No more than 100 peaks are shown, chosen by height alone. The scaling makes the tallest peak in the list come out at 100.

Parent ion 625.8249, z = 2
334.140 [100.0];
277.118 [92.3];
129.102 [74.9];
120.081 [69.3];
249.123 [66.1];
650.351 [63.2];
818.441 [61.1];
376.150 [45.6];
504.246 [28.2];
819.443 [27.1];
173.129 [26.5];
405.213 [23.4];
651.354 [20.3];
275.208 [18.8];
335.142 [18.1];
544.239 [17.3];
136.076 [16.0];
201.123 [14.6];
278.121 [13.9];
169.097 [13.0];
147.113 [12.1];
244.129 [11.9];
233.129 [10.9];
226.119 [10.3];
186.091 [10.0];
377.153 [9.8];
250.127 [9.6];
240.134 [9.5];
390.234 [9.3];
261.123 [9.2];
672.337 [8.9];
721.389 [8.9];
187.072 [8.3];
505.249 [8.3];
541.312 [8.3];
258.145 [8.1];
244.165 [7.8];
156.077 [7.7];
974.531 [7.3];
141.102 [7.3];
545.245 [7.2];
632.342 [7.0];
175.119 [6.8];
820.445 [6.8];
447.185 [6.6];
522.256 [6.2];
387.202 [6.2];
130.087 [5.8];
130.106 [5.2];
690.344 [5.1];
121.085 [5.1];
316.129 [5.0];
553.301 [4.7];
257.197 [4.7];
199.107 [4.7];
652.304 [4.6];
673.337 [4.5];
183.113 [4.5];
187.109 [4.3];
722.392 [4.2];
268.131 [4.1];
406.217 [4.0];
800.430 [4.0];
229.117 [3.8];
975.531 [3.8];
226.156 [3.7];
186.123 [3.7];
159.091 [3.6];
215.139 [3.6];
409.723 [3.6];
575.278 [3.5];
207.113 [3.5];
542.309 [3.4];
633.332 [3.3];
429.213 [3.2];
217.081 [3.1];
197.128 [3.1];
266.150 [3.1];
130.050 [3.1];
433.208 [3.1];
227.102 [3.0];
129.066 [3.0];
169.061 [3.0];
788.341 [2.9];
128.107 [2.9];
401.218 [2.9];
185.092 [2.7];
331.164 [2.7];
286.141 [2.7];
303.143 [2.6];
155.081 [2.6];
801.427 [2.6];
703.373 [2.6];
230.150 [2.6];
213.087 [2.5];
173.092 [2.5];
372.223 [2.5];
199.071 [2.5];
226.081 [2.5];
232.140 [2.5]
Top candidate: FEGVPAPYDKK
Confidence: secure
Theoretical neutral mass: 1249.6343 Da | Precursor error: +0.8 ppm | Share of listed intensity explained: 82% | Bonds covered: 9 of 10 | Protein match: 60S ribosomal protein (AA0117_g7204, A0A177DWA3) | Precursor neutral mass: 1249.635 Da
Fragment annotation: 147.113 [y1+], 275.208 [y2+], 390.234 [y3+], 553.301 [y4+], 650.351 [y5+], 721.389 [y6+], 818.441 [y7+], 409.723 [y7++], 974.531 [y9+], 277.118 [b2+], 334.140 [b3+], 433.208 [b4+], 129.102 [y1-H2O+], 130.087 [y1-NH3+], 257.197 [y2-H2O+], 372.223 [y3-H2O+], 632.342 [y5-H2O+], 703.373 [y6-H2O+], 800.430 [y7-H2O+], 316.129 [b3-H2O+], 249.123 [a2+], 405.213 [a4+], 141.102 [PA-CO internal], 169.061 [EG-H2O internal], 169.097 [PA internal], 187.072 [EG internal], 197.128 [VP internal], 233.129 [PY-CO internal], 244.129 [DK internal], 261.123 [PY internal], 266.150 [PAP internal], 268.131 [EGV-H2O internal], 286.141 [EGV internal], 376.150 [PYD internal], 429.213 [PAPY internal], 447.185 [APYD internal], 504.246 [PYDK internal], 544.239 [PAPYD internal], 672.337 [PAPYDK internal], 120.081 [immonium F], 136.076 [immonium Y], 121.085 [immonium F isotope], 130.106 [y1-H2O+ isotope], 250.127 [a2+ isotope], 278.121 [b2+ isotope], 335.142 [b3+ isotope], 377.153 [PYD internal isotope], 406.217 [a4+ isotope], 505.249 [PYDK internal isotope], 545.245 [PAPYD internal isotope], 651.354 [y5+ isotope], 673.337 [PAPYDK internal isotope], 722.392 [y6+ isotope], 801.427 [y7-H2O+ isotope], 819.443 [y7+ isotope], 820.445 [y7+ 2nd isotope], 975.531 [y9+ isotope]

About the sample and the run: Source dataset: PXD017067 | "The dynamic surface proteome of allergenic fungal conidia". The sample: organism: Alternaria alternata; material: resting conidia. Digestion: trypsin. Recorded on Q Exactive.